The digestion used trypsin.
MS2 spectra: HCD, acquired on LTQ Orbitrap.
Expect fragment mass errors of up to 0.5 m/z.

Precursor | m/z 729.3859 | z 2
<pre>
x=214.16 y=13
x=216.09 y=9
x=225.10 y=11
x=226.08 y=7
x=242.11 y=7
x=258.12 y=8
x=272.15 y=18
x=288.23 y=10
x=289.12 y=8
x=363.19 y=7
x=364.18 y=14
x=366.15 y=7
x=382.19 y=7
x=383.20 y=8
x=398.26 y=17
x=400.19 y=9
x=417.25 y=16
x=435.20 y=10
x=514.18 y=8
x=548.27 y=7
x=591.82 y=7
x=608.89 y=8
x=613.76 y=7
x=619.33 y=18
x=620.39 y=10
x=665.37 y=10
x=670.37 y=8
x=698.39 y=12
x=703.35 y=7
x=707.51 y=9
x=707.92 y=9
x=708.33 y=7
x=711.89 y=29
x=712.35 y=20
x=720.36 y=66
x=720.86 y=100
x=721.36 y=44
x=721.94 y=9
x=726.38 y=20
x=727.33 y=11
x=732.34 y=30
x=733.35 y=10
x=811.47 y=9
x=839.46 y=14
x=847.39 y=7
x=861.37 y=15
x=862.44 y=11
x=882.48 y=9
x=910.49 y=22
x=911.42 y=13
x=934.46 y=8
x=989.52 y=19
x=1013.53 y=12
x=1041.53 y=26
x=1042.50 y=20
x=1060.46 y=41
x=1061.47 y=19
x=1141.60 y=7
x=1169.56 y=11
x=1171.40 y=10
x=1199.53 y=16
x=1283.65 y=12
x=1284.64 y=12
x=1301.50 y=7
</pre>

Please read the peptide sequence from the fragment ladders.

The precursor, m/z 729.3859 with charge state 2+, has neutral mass 1456.757 Da.

y series, C-terminal end first, starting from the mass of water plus a proton (19.018):
y2 289.12: +270.10 = possibly N + R
y3 417.25: +128.13 = K/Q
y4 548.27: +131.02 = M
y5 619.33: +71.06 = A
y6 732.34: +113.01 = L/I
y7 861.37: +129.03 = E
y8 989.52: +128.15 = K/Q
y9 1060.46: +70.94 = A
Gap between the last y ion and the whole peptide (MH+): 397.30 = a gap, left open

Reading the b ions from the N-terminus, with a proton (1.007) as the start:
b2 242.11: +241.10 = possibly K/Q + L/I
b3 398.26: +156.15 = R
b? 726.38: +328.12 = a gap, left open
b? 839.46: +113.08 = L/I
b? 910.49: +71.03 = A
b? 1041.53: +131.04 = M
b? 1169.56: +128.03 = K/Q
b? 1283.65: +114.09 = N
MH+ - H2O - last b ion: 156.10 = R

So far the sequence reads (241.10 Da)RA(K/Q)ELAM(K/Q)NR, with masses in place of the unread parts. Leu and Ile weigh the same, so both are written L.

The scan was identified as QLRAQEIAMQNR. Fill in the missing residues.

QL accounts for the 241.10 gap (calc. 241.143).
Whole peptide: calculated 1456.757 Da, measured 1456.757.

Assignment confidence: 0.99
Peak assignments:
214.16: a2
225.10: b2-NH3
242.11: b2
272.15: y2-NH3
289.12: y2
398.26: b3
400.19: y3-NH3
417.25: y3
548.27: y4
608.89: y10^2+
619.33: y5
620.39: y5 isotope
665.37: y11^2+
698.39: a6
720.86: precursor-H2O^2+
726.38: b6
727.33: b6 isotope
732.34: y6
733.35: y6 isotope
811.47: a7
839.46: b7
861.37: y7
882.48: a8
910.49: b8
911.42: b8 isotope
989.52: y8
1013.53: a9
1041.53: b9
1060.46: y9
1061.47: y9 isotope
1141.60: a10
1169.56: b10
1283.65: b11